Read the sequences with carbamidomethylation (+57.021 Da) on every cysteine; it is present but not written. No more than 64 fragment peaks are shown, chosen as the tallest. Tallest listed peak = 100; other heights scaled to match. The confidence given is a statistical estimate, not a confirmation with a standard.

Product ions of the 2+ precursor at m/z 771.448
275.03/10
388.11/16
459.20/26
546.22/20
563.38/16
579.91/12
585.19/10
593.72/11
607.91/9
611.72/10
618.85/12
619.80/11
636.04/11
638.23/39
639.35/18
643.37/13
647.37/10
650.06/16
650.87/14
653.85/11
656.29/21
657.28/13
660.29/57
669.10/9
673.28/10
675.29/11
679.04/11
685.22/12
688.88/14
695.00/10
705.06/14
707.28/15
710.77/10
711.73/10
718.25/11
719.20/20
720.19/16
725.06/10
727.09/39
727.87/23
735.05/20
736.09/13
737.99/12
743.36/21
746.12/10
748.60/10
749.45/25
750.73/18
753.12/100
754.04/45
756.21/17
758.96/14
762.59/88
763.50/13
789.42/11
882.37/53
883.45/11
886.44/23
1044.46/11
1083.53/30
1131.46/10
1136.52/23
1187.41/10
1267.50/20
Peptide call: none found
Neutral mass: 1540.881 Da

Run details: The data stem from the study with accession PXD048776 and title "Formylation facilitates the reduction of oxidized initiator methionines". The analysed material came from Escherichia coli. The study asks how formylation or acetylation of initiator methionines affects their oxidation and their enzymatic reduction by methionine sulfoxide reductases. These two runs appear to be in vitro assays of a formylated MobB N-terminal substrate reduced by MsrA or by MsrB. Conditions of this sample: method: C18 nanoLC, Orbitrap Fusion Lumos, positive mode, DDA CID. Proteins were cut into peptides with trypsin. Fragmentation was done with CID. Fragments were measured at unit resolution, so match them within 0.5 m/z.